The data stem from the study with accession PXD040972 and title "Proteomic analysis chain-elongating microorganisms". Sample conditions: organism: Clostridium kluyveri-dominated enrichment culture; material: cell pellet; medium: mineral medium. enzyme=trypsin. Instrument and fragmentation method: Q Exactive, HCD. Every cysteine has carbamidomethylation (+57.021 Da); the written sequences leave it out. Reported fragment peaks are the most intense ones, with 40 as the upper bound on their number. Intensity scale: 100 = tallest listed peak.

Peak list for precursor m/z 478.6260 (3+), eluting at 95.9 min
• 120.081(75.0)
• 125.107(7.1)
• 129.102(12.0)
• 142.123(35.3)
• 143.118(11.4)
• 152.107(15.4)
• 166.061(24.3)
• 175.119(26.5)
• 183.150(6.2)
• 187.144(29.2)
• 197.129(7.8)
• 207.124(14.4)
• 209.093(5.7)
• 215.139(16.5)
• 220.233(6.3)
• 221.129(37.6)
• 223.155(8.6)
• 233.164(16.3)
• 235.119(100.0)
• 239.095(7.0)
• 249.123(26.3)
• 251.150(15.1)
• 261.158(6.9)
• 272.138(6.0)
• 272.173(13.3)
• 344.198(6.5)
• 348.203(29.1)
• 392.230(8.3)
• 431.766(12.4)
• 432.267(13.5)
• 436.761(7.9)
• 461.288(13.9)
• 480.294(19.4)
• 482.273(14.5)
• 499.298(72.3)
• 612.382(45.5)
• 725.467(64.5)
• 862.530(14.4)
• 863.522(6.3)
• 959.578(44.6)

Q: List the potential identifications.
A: LTFIPHLIPINR
Assignment confidence: 99%
Other possibilities: none found

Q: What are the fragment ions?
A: 235.119 internal-PH; 120.081 imm F; 499.298 y4; 725.467 y6; 612.382 y5; 959.578 y8; 221.129 internal-TF-CO; 187.144 a2; 348.203 internal-IPH; 175.119 y1; 249.123 internal-TF; 480.294 y8^2; 215.139 b2; 233.164 internal-FI-CO; 251.150 internal-HL; 482.273 y4-NH3; 207.124 internal-PH-CO; 862.530 y7; 461.288 internal-IPHL; 432.267 y7^2 iso1; 431.766 y7^2; 223.155 internal-HL-CO; 197.129 b2-H2O; 261.158 internal-FI; 344.198 b3-H2O; 272.138 y2-NH3